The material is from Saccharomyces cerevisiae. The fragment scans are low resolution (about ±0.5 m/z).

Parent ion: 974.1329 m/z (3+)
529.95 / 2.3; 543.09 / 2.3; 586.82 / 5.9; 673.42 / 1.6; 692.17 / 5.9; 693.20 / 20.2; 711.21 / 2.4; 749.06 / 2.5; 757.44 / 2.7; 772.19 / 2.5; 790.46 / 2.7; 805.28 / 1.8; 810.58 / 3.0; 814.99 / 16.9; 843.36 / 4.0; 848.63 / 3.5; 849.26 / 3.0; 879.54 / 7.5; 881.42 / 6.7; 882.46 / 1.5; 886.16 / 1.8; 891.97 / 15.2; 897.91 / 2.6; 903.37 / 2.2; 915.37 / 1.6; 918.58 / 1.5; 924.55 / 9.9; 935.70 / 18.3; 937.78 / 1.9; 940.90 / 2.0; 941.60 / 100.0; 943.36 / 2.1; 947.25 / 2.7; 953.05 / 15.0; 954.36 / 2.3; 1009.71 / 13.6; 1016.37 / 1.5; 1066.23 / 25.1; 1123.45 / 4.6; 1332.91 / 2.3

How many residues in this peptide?
18 residues long.

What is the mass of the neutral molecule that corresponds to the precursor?
Multiplying (m/z − 1.00728) by 3 gives a neutral mass of 2919.377 Da.

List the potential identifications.
[TMT6plex]-NK[TMT6plex]K[TMT6plex]NPDEDEFLINS[Phospho]DDEM
Estimated probability: 99%
Next best: none in contention

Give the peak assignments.
b3^2 (529.95), y6-98 (692.17), b6^2 (693.20), b7^2 (757.44), y7-98 (805.28), b15-98^3 (810.58), b8^2 (814.99), b9^2 (879.54), b17-98^3 (891.97), y7 (903.37), b17^3 (924.55), prec-98^3 (941.60), b10^2 (953.05), b11^2 (1009.71), y8 (1016.37), b12^2 (1066.23), b13^2 (1123.45)

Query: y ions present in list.
y7 and y8.

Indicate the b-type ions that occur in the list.
b3, b6, b7, b8, b9, b10, b11, b12, b13 and b17.

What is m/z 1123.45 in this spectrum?
The ion at m/z 1123.45 is b13^2, corresponding to the first 13 residues (NKKNPDEDEFLIN), charge 2+.